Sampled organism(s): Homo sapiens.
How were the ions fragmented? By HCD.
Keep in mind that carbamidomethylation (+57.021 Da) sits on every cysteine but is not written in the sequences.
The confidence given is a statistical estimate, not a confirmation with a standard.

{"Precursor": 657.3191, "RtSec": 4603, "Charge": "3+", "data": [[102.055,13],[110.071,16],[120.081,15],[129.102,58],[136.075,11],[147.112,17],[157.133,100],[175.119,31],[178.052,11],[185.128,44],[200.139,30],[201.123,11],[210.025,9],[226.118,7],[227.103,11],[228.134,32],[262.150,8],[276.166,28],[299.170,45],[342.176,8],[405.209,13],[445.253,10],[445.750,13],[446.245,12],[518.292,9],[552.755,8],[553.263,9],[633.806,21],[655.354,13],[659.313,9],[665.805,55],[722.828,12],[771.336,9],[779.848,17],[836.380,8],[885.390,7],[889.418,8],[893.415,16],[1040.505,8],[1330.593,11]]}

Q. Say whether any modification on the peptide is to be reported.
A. Yes. On the peptide: oxidation on M12.

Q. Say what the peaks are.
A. {"175.119": "y1", "276.166": "y2", "405.209": "y3", "518.292": "y4", "655.354": "y5", "889.418": "y7", "552.755": "y9^2+", "1330.593": "y11", "665.805": "y11^2+", "722.828": "y12^2+", "779.848": "y13^2+", "893.415": "y15^2+", "185.128": "b2", "299.170": "b3", "1040.505": "y9-CH4SO", "633.806": "y11-CH4SO^2+", "771.336": "y13-NH3^2+", "157.133": "a2", "200.139": "int(IN-CO)", "227.103": "int(PE)", "228.134": "int(IN)", "342.176": "int(NLN)", "102.055": "immonium E", "110.071": "immonium H"}

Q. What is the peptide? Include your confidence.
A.
  AINLNNPESQSM[Oxidation]HLETR: 0.99

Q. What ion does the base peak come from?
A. Peak m/z 157.133 -> a2: the first 2 residues (AI), charge 1+, minus CO.

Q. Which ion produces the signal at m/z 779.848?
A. m/z 779.848 is identified as y13^2+, representing the last 13 residues (NNPESQSMHLETR), charge 2+.